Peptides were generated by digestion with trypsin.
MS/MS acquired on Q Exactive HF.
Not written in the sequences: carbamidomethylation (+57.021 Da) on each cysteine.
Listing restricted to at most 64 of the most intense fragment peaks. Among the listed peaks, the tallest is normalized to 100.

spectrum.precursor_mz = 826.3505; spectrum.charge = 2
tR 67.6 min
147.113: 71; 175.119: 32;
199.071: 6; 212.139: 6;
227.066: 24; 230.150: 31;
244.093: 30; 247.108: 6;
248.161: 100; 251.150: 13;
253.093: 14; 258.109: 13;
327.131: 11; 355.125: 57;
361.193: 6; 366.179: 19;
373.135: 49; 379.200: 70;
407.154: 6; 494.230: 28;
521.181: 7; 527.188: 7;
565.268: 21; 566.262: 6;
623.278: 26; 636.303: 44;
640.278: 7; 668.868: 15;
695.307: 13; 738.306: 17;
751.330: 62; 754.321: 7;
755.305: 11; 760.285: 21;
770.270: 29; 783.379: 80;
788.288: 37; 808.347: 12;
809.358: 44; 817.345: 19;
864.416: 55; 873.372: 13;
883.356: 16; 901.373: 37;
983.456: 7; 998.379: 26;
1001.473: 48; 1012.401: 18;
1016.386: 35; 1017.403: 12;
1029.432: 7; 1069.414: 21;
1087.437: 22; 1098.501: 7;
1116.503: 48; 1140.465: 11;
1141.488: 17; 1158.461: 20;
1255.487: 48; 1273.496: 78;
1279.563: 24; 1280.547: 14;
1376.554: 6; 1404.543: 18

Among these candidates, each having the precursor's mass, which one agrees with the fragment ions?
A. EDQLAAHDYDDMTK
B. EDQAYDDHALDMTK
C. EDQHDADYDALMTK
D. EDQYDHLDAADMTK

D
Matched b and y ions: 10 for A, 10 for B, 8 for C and 20 for D.

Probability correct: 99%
Peaks accounted for: y1 at 147.113; y2 at 248.161; y3 at 379.200; y4 at 494.230; y5 at 565.268; y6 at 636.303; y7 at 751.330; y8 at 864.416; y9 at 1001.473; y10 at 1116.503; y11 at 1279.563; y11(2+) at 640.278; b3 at 373.135; b6 at 788.288; b7 at 901.373; b8 at 1016.386; b9 at 1087.437; b10 at 1158.461; b11 at 1273.496; b12 at 1404.543; y2-H2O at 230.150; y3-H2O at 361.193; y9-H2O at 983.456; y10-H2O at 1098.501; y12-H2O(2+) at 695.307; b2-H2O at 227.066; b3-H2O at 355.125; b6-H2O at 770.270; b7-H2O at 883.356; b8-H2O at 998.379; b9-H2O at 1069.414; b10-H2O at 1140.465; b11-H2O at 1255.487; a6 at 760.285; a7 at 873.372; prec-H2O(2+) at 817.345; internal-DQ at 244.093; internal-HL at 251.150; internal-DH at 253.093; internal-DAA at 258.109; internal-DHL at 366.179; internal-DQY at 407.154